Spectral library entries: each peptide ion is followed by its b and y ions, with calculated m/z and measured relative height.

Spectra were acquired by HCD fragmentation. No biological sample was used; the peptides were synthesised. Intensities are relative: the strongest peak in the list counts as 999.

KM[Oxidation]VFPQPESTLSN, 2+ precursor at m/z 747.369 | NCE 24
133.061 40 y1
220.093 90 y2
333.177 20 y3
375.206 30 b3
487.244 20 b8 2+
521.257 20 y5
522.274 110 b4
581.284 20 b10 2+
637.826 30 b11 2+
681.342 70 b12 2+
747.386 999 b6
972.463 60 y9
973.481 40 b8
1060.513 10 b9
1119.532 20 y10
1161.561 20 b10
1274.645 40 b11

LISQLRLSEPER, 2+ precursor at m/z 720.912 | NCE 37
175.119 999 y1
227.175 310 b2
401.214 999 y3
442.266 50 b4
443.741 50 y7 2+
500.283 80 y8 2+
530.257 100 y4
564.312 60 y9 2+
607.828 110 y10 2+
617.289 230 y5
664.370 100 y11 2+
711.451 100 b6
730.373 320 y6
911.567 60 b8
1040.610 639 b9
1266.705 220 b11

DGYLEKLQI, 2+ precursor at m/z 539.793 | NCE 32
132.102 440 y1
173.056 200 b2
260.160 230 y2
336.119 999 b3
372.237 120 y6 2+
373.245 160 y3
449.203 150 b4
453.768 20 y7 2+
501.340 539 y4
578.246 170 b5
630.382 939 y5
706.341 80 b6
743.466 879 y6
819.425 350 b7
906.529 50 y7
947.483 140 b8
963.551 10 y8

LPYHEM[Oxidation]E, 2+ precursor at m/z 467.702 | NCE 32
148.060 190 y1
211.144 70 b2
295.096 140 y2
320.658 40 b5 2+
394.176 40 b6 2+
411.160 939 y6 2+
424.138 80 y3
511.266 30 b4
561.197 470 y4
640.309 60 b5
724.261 390 y5
787.344 40 b6
821.313 999 y6

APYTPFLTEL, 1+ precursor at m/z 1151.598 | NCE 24
433.208 90 b4
475.276 20 y4
622.345 10 y5
677.329 150 b6
719.397 999 y6
790.413 450 b7
820.445 210 y7
891.461 240 b8
983.508 40 y8
1020.504 370 b9
1080.561 40 y9

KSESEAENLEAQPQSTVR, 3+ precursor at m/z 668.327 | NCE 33
173.092 20 b3 2+
175.119 90 y1
274.187 10 y2
344.193 270 y6 2+
375.235 20 y3
381.169 20 b7 2+
438.191 70 b8 2+
462.267 120 y4
494.733 70 b9 2+
559.254 30 b10 2+
561.251 40 b5
590.326 70 y5
594.773 20 b11 2+
632.289 90 b6
687.378 999 y6
761.331 110 b7
815.437 110 y7
875.374 280 b8
886.474 200 y8
988.458 130 b9
1015.517 70 y9
1117.501 70 b10
1188.538 40 b11
1316.596 20 b12

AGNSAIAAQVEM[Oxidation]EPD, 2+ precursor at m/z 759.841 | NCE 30
134.045 50 y1
231.098 999 y2
243.109 20 b3
330.141 40 b4
360.140 40 y3
401.178 100 b5
507.176 70 y4
514.262 90 b6
585.299 50 b7
656.336 50 b8
784.395 50 b9
883.463 60 b10
1288.584 40 b13